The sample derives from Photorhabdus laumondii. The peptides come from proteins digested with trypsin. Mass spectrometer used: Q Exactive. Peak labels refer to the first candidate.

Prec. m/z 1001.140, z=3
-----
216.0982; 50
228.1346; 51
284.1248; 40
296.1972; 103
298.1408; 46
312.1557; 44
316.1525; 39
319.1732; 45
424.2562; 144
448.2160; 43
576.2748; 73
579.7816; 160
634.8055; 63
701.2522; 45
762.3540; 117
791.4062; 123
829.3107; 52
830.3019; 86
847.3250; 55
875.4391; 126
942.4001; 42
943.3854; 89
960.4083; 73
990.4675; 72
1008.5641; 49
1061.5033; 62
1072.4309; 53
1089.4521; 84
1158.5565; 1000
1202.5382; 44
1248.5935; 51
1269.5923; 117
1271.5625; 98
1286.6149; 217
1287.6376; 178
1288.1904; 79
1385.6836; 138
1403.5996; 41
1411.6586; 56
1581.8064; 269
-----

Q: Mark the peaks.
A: 319.1732 (y3) | 448.2160 (y4) | 576.2748 (y5) | 762.3540 (y6) | 875.4391 (y7) | 990.4675 (y8) | 1061.5033 (y9) | 1158.5565 (y10) | 579.7816 (y10^2) | 1286.6149 (y11) | 1385.6836 (y12) | 1581.8064 (y14) | 791.4062 (y14^2) | 847.3250 (b8) | 960.4083 (b9) | 1089.4521 (b10) | 1202.5382 (b11) | 216.0982 (y4-NH3^2) | 1269.5923 (y11-NH3) | 634.8055 (y11-H2O^2) | 701.2522 (b6-H2O) | 829.3107 (b8-H2O) | 830.3019 (b8-NH3) | 942.4001 (b9-H2O) | 943.3854 (b9-NH3) | 1072.4309 (b10-NH3) | 1271.5625 (b12-H2O) | 228.1346 (VQ internal) | 284.1248 (PAD internal) | 296.1972 (PVV internal) | 424.2562 (PVVQ internal) | 1287.6376 (y11 M+1)

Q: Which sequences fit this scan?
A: EEMNNTGAIEISMPVVQPADLWQESGR
Confidence: near certain

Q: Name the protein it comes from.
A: Proline--tRNA ligase (proS, Q7N8M7), residues 59 to 85.

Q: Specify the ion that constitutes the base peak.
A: m/z 1158.5565 is assigned as y10, that is, the last 10 residues (PADLWQESGR), charge 1+.

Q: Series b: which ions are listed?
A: b8, b9, b10 and b11.